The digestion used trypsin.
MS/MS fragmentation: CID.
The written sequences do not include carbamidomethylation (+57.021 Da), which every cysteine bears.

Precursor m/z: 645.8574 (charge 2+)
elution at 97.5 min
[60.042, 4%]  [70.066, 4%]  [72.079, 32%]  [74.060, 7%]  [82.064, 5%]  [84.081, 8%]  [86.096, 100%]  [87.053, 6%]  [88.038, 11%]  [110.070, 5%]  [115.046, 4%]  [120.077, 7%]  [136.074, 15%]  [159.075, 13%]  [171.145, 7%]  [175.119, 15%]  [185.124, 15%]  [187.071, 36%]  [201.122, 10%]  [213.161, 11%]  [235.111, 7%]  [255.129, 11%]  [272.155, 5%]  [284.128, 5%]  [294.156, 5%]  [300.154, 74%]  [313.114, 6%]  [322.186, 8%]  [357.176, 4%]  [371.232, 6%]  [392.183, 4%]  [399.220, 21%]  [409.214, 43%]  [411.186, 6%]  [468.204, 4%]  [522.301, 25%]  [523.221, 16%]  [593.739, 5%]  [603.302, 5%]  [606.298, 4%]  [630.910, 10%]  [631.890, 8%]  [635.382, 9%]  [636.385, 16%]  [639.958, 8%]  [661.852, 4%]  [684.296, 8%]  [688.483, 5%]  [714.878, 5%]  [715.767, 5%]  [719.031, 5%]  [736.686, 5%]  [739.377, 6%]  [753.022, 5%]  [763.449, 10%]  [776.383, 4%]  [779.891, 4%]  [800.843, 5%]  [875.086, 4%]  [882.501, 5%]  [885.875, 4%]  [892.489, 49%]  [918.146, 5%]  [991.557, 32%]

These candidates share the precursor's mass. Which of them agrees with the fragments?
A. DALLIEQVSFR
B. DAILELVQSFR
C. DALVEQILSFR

C, peptide DALVEQILSFR.

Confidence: 0.99
Identified fragments: imm(L/I) (86.096), b3 (300.154), y7 (892.489), y3 (409.214), b2 (187.071), imm(V) (72.079), y8 (991.557), y4 (522.301), b4 (399.220), y1 (175.119), a2 (159.075), internal LV (213.161), a1 (88.038), y6 (763.449), internal LS (201.122), y5 (635.382), y2 (322.186), a3 (272.155), b8 (882.501), internal VEQ (357.176)